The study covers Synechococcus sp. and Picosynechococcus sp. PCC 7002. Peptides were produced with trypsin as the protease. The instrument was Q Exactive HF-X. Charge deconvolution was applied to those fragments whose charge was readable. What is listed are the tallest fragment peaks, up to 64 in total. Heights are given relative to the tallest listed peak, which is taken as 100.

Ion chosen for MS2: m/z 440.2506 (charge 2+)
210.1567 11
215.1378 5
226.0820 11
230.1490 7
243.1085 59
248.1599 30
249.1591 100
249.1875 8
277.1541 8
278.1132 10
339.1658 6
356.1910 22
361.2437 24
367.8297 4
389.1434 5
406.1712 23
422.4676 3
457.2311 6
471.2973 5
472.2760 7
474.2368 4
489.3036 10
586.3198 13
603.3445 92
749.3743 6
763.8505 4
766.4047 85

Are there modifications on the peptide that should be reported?
None.

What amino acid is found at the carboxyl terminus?
Lysine, written K.

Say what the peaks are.
248.16 [y2 +TK]; 361.24 [y3 +L]; 489.30 [y4 +Q]; 603.34 [y5 +N]; 766.40 [y6 +Y]; 277.15 [b2 +LY]; 230.15 [y2-18]; 472.28 [y4-17]; 586.32 [y5-17]; 749.37 [y6-17]; 249.16 [a2]; 215.14 [int. LT]; 243.11 [int. NQ]; 278.11 [int. YN]; 356.19 [int. NQL]; 406.17 [int. YNQ]

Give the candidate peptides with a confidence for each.
LYNQLTK
Confidence: 0.98
Other possibilities: -